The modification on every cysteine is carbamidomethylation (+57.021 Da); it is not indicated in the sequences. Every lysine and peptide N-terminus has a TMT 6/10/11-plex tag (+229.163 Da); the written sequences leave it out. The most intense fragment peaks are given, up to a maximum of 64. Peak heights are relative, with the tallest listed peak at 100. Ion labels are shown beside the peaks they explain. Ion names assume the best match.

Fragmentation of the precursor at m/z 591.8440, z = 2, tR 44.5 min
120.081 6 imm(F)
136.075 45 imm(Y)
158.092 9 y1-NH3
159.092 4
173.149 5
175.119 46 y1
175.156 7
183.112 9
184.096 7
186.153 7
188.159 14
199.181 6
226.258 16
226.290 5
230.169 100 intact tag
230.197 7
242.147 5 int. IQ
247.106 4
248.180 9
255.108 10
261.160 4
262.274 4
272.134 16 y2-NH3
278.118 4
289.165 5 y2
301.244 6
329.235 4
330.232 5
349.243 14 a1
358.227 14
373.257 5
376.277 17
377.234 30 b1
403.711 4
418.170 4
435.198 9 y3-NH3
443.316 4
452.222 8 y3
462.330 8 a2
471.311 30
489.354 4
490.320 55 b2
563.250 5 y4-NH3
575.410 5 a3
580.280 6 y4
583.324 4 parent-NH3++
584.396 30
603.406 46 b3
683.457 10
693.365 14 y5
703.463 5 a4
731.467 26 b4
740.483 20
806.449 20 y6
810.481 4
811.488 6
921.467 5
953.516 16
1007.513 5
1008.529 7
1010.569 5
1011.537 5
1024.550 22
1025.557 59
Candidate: FLIQYNR - very high, 99%
Chemical formula: C53[13C]4H88N13[15N]O13
Error: -2.1 ppm
Backbone bonds with an ion: 6 of 6
Protein's organism: Homo sapiens

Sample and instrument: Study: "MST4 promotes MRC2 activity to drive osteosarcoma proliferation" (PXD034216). The sample under study is from Homo sapiens. The sample was digested using trypsin. Spectra were acquired by HCD fragmentation; the instrument was Orbitrap Fusion.